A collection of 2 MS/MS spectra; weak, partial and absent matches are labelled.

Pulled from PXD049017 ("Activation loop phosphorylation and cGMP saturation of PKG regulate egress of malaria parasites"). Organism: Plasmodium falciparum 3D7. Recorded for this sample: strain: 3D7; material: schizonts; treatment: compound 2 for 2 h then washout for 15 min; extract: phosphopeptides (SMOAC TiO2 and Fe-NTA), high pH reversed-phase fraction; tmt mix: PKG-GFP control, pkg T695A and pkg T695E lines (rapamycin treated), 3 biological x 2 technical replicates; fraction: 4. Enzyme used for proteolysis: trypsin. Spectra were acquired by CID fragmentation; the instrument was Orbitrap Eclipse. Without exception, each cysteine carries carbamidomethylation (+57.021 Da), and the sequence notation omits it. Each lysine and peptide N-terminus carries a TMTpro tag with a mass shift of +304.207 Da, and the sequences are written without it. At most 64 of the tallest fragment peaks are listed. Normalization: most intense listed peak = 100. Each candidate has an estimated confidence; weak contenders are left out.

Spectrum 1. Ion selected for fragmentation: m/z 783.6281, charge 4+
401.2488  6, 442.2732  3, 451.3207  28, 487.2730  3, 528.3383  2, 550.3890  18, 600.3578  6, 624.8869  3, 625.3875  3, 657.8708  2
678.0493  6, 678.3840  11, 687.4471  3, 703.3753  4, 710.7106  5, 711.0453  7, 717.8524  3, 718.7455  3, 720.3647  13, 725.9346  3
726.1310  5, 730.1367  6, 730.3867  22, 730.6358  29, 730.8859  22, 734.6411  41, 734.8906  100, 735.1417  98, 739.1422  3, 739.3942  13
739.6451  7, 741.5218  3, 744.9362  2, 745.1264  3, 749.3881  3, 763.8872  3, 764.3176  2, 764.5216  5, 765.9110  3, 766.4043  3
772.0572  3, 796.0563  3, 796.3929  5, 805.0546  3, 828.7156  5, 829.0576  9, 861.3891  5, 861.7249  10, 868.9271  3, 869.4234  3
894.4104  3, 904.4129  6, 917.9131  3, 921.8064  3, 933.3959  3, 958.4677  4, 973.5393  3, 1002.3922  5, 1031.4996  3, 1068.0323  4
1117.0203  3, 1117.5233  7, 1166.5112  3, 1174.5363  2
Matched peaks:
- 451.3207: y1
- 550.3890: y2
- 687.4471: y3
- 401.2488: y4^2+
- 973.5393: y6
- 487.2730: y6^2+
- 600.3578: y8^2+
- 657.8708: y9^2+
- 765.9110: y11^2+
- 710.7106: y13^3+
- 442.2732: b1
- 720.3647: b3
- 1002.3922: b5
- 717.8524: b6^2+
- 904.4129: b5-H3PO4
- 917.9131: b10-H3PO4^2+
- 1117.0203: b14-H3PO4^2+
- 711.0453: y13^3+ 13C
- 1117.5233: b14-H3PO4^2+ 13C
Proposed sequence: HYDS(ph)DKS(ph)SEDIIGDNHVK (prob. 80%) or HYDS(ph)DKSS(ph)EDIIGDNHVK (prob. 15%)
The peaks do not settle the modification site.
Protein match: Uncharacterized protein (PF3D7_0609700, C6KSU4); Protein positions: 1002-1019

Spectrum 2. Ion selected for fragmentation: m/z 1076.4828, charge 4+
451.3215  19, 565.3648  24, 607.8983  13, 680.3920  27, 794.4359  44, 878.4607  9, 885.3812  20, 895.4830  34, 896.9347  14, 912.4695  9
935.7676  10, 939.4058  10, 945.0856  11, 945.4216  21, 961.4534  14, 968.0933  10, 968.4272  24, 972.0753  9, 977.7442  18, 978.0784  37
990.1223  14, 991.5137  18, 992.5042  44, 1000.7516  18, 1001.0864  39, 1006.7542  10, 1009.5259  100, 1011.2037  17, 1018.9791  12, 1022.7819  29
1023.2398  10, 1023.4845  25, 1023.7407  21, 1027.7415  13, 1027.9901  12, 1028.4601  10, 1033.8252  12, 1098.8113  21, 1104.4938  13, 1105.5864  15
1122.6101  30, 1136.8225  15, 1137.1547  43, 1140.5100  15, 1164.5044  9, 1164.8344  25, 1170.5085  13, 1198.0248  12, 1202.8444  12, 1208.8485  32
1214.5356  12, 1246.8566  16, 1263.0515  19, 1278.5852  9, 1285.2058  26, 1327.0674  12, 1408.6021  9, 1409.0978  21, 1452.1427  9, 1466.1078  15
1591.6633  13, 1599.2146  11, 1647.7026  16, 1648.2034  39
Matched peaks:
- 451.3215: y1
- 565.3648: y2
- 680.3920: y3
- 794.4359: y4
- 895.4830: y5
- 1009.5259: y6
- 1122.6101: y7
- 607.8983: b5^2+
- 896.9347: b9^2+
- 961.4534: b10^2+
- 1140.5100: b13^2+
- 1198.0248: b14^2+
- 1327.0674: b16^2+
- 1408.6021: b17^2+
- 939.4058: b17^3+
- 1466.1078: b18^2+
- 977.7442: b18^3+
- 1006.7542: b19^3+
- 1647.7026: b21^2+
- 1098.8113: b21^3+
- 1136.8225: b22^3+
- 1170.5085: b23^3+
- 1246.8566: b25^3+
- 878.4607: y5-NH3
- 991.5137: y6-H2O
- 992.5042: y6-NH3
- 1105.5864: y7-NH3
- 912.4695: b10-H3PO4^2+
- 978.0784: b18^3+ 13C
- 1137.1547: b22^3+ 13C
- 1409.0978: b17^2+ 13C
- 1648.2034: b21^2+ 13C
Proposed sequence: KIHVQS(ph)S(ph)EDENEDDEEYDSYINTNDNK (prob. 99%)
Protein match: Uncharacterized protein (PF3D7_0609700, C6KSU4); Protein positions: 208-234